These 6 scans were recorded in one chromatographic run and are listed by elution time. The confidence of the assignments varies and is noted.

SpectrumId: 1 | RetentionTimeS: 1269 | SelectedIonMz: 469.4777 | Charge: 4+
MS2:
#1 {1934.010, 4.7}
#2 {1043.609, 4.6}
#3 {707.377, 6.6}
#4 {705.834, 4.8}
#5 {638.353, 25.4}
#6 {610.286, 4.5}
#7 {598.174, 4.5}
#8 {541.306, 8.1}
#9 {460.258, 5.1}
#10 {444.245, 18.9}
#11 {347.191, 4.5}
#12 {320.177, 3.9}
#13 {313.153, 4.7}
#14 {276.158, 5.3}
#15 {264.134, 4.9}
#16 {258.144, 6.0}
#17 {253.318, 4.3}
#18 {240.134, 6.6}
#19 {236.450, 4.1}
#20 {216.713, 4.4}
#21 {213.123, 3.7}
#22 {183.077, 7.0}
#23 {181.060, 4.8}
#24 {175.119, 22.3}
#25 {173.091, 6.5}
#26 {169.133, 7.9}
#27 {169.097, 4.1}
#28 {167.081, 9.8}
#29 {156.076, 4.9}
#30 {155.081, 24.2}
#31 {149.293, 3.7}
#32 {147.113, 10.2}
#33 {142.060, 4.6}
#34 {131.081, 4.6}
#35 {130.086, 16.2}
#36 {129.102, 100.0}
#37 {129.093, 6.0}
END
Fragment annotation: 147.113 y1 | 276.158 y2 | 347.191 y3 | 444.245 y4 | 541.306 y5 | 638.353 y6 | 129.102 y1-H2O | 130.086 y1-NH3 | 258.144 y2-H2O | 707.377 y7-H3PO4 | 183.077 b2-H2O | 610.286 b6-H2O | 173.091 a2
Best candidate: EADSKPVSQKS[Phospho]PPPAEK
ID confidence: likely, 75%
Could also be: EADSKPVS[Phospho]QKSPPPAEK (long shot, 5%); EADS[Phospho]KPVSQKSPPPAEK (long shot, 5%)
The doubt is over which residue is modified.

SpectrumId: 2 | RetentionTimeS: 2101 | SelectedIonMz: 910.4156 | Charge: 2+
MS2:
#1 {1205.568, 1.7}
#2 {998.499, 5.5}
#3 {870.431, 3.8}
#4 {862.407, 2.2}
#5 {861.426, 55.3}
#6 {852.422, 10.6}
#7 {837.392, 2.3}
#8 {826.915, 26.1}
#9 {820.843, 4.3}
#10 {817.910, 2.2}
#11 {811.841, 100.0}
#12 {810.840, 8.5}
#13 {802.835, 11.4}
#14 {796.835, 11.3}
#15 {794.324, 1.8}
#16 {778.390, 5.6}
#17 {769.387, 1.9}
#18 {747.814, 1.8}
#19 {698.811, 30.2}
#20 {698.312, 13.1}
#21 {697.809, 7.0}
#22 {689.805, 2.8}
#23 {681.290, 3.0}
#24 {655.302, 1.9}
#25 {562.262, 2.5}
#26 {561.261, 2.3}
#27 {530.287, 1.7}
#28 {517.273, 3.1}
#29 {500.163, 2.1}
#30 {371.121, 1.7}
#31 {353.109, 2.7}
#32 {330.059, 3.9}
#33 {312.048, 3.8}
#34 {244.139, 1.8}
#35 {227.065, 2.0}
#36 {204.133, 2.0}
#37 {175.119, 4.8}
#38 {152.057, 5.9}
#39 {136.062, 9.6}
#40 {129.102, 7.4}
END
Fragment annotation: 175.119 y1 | 517.273 y5 | 998.499 y10 | 778.390 y14^2 | 826.915 y15^2 | 817.910 y15-H2O^2 | 861.426 parent-H3PO4^2
Best candidate: S[Phospho]PSWQRPNQAAPSTGR
ID confidence: very likely, 90%

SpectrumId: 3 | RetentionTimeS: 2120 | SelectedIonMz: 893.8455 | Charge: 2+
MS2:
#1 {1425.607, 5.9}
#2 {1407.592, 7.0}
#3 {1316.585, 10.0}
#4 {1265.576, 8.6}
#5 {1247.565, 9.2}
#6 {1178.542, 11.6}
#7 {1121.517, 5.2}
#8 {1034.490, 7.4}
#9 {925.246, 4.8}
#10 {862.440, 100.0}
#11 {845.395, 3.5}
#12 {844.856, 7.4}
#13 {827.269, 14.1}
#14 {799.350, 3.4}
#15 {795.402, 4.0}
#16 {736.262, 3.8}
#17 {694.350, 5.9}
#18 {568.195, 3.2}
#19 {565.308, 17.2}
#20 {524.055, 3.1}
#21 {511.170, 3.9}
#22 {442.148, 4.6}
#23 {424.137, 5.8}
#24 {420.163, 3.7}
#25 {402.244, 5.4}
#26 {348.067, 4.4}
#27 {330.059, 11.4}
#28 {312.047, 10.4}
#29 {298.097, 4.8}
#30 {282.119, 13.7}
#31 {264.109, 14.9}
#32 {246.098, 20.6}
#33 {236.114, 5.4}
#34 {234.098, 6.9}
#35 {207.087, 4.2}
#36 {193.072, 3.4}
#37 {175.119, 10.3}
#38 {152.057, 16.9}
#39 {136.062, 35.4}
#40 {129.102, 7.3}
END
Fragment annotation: 175.119 y1 | 402.244 y3 | 565.308 y4 | 694.350 y5 | 862.440 y7 | 1034.490 y9 | 1121.517 y10 | 1178.542 y11 | 282.119 b3 | 442.148 b4 | 925.246 b9 | 1247.565 y12-H3PO4 | 1407.592 y13-H3PO4 | 264.109 b3-H2O | 424.137 b4-H2O | 511.170 b5-H3PO4 | 568.195 b6-H3PO4 | 827.269 b9-H3PO4 | 844.856 parent-H3PO4^2 | 298.097 int HC[Carbamidomethyl]
Best candidate: GSHC[Carbamidomethyl]S[Phospho]GSGDPAEYNLR
ID confidence: likely, 80%
Could also be: GS[Phospho]HC[Carbamidomethyl]SGSGDPAEYNLR (long shot, 15%)
The doubt is over which residue is modified.

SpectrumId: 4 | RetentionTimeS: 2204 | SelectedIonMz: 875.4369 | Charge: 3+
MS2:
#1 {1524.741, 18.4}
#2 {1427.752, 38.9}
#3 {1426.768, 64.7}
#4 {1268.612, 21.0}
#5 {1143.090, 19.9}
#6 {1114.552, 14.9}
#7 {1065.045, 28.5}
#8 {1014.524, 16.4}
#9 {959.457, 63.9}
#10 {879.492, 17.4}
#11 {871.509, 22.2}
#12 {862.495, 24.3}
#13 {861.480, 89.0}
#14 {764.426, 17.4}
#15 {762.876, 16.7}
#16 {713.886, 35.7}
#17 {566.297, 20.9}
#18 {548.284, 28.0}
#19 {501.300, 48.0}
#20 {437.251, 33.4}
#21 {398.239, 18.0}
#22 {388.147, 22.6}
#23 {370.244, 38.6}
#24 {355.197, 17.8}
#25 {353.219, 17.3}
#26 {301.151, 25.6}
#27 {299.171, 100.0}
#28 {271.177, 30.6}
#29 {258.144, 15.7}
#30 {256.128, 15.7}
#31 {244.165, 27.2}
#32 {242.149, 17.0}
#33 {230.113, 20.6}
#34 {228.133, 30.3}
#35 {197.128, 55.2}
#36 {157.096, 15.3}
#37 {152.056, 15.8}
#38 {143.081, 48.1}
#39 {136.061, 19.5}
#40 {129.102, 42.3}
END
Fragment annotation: 501.300 y4 | 959.457 y8 | 1524.741 y13 | 762.876 y13^2 | 143.081 b2 | 242.149 b3 | 299.171 b4 | 398.239 b5 | 129.102 y1-H2O | 764.426 y7-H3PO4 | 861.480 y8-H3PO4 | 1426.768 y13-H3PO4 | 713.886 y13-H3PO4^2 | 1014.524 y19-H3PO4^2 | 1065.045 y20-H3PO4^2 | 1143.090 y22-H3PO4^2 | 1268.612 y24-NH3^2 | 271.177 a4 | 370.244 a5 | 157.096 int VG | 228.133 int AVG | 258.144 int KE | 355.197 int KEP | 388.147 int TGND | 437.251 int PPNK
Best candidate: AAVGVTGNDITTPPNKEPPPS[Phospho]PEKK
ID confidence: very likely, 90%

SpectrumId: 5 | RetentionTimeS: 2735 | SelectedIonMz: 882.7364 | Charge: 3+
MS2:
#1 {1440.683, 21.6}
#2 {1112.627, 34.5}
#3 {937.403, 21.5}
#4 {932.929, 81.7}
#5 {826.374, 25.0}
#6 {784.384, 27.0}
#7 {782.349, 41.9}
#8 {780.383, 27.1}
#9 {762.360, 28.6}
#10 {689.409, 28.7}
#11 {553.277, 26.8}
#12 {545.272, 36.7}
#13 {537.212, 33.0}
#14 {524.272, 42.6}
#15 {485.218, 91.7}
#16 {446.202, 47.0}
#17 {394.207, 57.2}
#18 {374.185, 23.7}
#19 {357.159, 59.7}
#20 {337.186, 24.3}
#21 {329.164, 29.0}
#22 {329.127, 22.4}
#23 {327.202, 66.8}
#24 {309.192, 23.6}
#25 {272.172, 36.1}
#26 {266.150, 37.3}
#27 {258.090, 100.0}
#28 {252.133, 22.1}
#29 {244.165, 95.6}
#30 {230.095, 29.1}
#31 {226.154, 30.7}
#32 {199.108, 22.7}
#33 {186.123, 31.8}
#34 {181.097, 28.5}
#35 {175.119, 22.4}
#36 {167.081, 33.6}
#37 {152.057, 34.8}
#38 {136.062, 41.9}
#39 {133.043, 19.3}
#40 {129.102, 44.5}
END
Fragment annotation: 244.165 y2 | 553.277 y4 | 826.374 y7 | 932.929 y17^2 | 782.349 b7 | 129.102 y1-H2O | 226.154 y2-H2O | 327.202 y3-H3PO4 | 937.403 y8-NH3 | 537.212 b5-H2O | 199.108 a2 | 266.150 int PAP | 329.127 int APC[Carbamidomethyl] | 357.159 int PC[Carbamidomethyl]V | 485.218 int PC[Carbamidomethyl]VQ | 524.272 int PPTVE | 133.043 immonium C(cam)
Best candidate: EPAPC[Carbamidomethyl]VQPPTVEANAMQTGDKT[Phospho]PK
ID confidence: toss-up, 60%

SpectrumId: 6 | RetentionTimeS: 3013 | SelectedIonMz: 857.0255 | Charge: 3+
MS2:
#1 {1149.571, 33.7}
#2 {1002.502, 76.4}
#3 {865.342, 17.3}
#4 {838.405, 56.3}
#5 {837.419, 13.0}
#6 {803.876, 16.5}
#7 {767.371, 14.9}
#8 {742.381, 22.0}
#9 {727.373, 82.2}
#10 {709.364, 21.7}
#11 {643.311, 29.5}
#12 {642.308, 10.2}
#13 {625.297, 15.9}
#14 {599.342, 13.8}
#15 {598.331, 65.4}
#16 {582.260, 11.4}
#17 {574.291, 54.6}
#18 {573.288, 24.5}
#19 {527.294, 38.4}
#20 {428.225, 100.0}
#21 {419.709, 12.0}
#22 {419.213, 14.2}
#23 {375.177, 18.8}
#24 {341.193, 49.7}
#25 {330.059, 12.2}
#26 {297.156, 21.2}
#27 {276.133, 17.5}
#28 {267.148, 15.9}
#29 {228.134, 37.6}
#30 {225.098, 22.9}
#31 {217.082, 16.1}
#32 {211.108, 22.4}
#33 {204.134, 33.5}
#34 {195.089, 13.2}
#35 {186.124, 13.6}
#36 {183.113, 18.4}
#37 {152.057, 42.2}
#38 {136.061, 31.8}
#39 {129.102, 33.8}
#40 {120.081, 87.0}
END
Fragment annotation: 204.134 y2 | 341.193 y3 | 428.225 y4 | 527.294 y5 | 598.331 y6 | 727.373 y7 | 1002.502 y9 | 1149.571 y10 | 803.876 y15^2 | 228.134 b2 | 129.102 y1-H2O | 186.124 y2-H2O | 709.364 y7-H2O | 837.419 y8-H2O | 838.405 y8-NH3 | 419.213 y8-H2O^2 | 419.709 y8-NH3^2 | 211.108 b2-NH3 | 297.156 b3-H3PO4 | 865.342 b8-H3PO4 | 195.089 int HG | 217.082 int SE | 225.098 int SH | 276.133 int FQ | 120.081 immonium F
Best candidate: INS[Phospho]SGKES[Phospho]PGSSEFFQEAVSHGK
ID confidence: toss-up, 60%
Could also be: INSS[Phospho]GKES[Phospho]PGSSEFFQEAVSHGK (long shot, 25%); INS[Phospho]S[Phospho]GKESPGSSEFFQEAVSHGK (long shot, 10%)
The doubt is over which residue is modified.

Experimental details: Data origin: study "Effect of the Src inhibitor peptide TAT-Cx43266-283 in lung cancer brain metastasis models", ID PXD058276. Sample origin: Mus musculus. Lysis in 8 M urea/HEPES with phosphatase inhibitors, reduction with DTT, alkylation with iodoacetamide, immobilized trypsin digestion, AssayMAP Bravo desalting and TiO2 phosphopeptide enrichment; LC-MS/MS on a Q Exactive. Recorded for this sample: extract: phosphopeptides (titanium dioxide enrichment). Protease for the digest: trypsin. The instrument in this experiment was Q Exactive.